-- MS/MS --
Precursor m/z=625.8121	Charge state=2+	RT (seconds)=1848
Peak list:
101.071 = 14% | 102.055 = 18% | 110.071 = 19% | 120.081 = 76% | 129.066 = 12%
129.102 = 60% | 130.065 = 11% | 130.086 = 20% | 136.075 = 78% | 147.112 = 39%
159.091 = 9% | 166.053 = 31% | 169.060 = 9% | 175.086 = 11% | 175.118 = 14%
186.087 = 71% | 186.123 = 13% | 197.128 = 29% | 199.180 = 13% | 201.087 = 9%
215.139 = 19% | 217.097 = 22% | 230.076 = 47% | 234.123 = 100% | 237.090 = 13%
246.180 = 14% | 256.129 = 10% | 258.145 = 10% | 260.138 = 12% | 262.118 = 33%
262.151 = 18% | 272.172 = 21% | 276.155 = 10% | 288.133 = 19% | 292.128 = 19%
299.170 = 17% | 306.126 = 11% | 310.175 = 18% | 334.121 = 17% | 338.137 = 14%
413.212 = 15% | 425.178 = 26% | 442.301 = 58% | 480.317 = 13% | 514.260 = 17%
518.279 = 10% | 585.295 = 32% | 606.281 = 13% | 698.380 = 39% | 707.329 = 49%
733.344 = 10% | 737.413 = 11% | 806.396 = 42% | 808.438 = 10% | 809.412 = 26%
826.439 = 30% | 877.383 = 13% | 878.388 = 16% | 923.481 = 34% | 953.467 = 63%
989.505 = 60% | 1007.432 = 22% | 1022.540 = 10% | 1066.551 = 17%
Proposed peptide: NFYQLATHEK
Posterior probability: 0.99
Chemical formula: C57H83N15O17
Mass error: +0.4 ppm
Matched intensity: 44%
Bonds covered: 8 of 9
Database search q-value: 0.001
From protein: Peptidyl-prolyl cis-trans isomerase (LOC116286992, A0A6P8HAF1)
Position in protein: 58-67
Termini: one end was not made by the enzyme
Ions assigned: 101.07 -> imm. Q | 102.06 -> imm. E | 110.07 -> imm. H | 120.08 -> imm. F | 129.10 -> y1-H2O | 130.09 -> y1-NH3 | 136.08 -> imm. Y | 147.11 -> y1 | 234.12 -> a2 | 258.15 -> y2-H2O | 262.12 -> b2 | 276.16 -> y2 | 413.21 -> y3 | 425.18 -> b3 | 514.26 -> y4 | 585.30 -> y5 | 698.38 -> y6 | 809.41 -> y7-NH3 | 826.44 -> y7 | 989.51 -> y8

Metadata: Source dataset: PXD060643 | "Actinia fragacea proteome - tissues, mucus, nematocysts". Sample source (organism): Actinia fragacea. Conditions of this sample: material: nematocysts; extract: SDT buffer protein extract, trypsin digest. Peptides were produced with trypsin as the protease. MS used: Q Exactive HF.